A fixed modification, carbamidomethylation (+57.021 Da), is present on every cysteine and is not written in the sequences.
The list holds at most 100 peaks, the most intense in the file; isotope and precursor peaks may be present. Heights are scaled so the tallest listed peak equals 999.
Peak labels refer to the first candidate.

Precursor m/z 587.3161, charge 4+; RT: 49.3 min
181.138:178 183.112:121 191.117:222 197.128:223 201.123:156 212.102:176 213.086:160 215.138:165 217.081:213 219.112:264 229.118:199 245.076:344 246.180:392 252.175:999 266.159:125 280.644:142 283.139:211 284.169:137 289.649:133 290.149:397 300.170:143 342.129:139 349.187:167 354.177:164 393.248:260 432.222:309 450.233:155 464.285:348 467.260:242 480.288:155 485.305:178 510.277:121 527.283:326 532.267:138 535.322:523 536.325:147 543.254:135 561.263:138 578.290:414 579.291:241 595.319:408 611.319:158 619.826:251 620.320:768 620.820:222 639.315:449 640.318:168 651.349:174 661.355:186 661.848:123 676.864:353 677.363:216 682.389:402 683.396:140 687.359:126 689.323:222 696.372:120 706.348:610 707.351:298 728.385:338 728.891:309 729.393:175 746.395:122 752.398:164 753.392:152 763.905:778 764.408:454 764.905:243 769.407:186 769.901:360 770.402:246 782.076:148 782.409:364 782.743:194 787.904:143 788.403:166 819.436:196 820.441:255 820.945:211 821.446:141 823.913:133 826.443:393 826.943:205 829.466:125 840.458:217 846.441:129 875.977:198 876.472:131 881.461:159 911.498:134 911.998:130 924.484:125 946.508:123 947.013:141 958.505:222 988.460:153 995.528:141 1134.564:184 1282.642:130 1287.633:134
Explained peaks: 246.180 = y2 | 393.248 = y3 | 197.128 = y3++ | 464.285 = y4 | 535.322 = y5 | 682.389 = y6 | 840.458 = y8 | 728.385 = y13++ | 763.905 = y14++ | 820.441 = y15++ | 349.187 = b3 | 450.233 = b4 | 578.290 = b5 | 289.649 = b5++ | 706.348 = b6 | 819.436 = b7 | 661.355 = b11++ | 753.392 = b13++ | 432.222 = b4-H2O | 561.263 = b5-NH3 | 280.644 = b5-H2O++ | 689.323 = b6-NH3 | 787.904 = b14-H2O++ | 788.403 = b14-NH3++ | 823.913 = b15-NH3++ | 782.409 = prec+++ | 290.149 = internal AFA | 536.325 = y5 iso1 | 579.291 = b5 iso1 | 683.396 = y6 iso1 | 707.351 = b6 iso1 | 728.891 = y13++ iso1 | 729.393 = y13++ iso2 | 764.408 = y14++ iso1 | 764.905 = y14++ iso2 | 782.743 = prec+++ iso1 | 820.945 = y15++ iso1 | 821.446 = y15++ iso2
Possible identities: {"KGYTQQLAFRQPSSAFAAFVK selected as M+1": "90%"}
Modified residues: none
Matched intensity: 44%
Bonds covered: 13 of 20
Protein: Complement C3 (C3, P01024)
Residues: 1051-1071
Taxon: Homo sapiens
Observed mass: 2345.235 Da (M+1 peak)
Residues whose order the peaks leave open: K1-Y3, F9-Q11, P12-S13, S14-A15, V20-K21

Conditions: In terms of species, the sample is from Homo sapiens. Conditioned medium (secretome) from SILAC-labelled POPX2-knockdown and control MDA-MB-231 cells, mixed, fractionated into 10 fractions, digested and analysed by LC-MS/MS on a Q Exactive. Conditions of this sample: strain: MDA-MB-231; material: conditioned medium (secretome); method: SILAC, Q Exactive. The protein sample was treated with trypsin for digestion. Ions fragmented via HCD.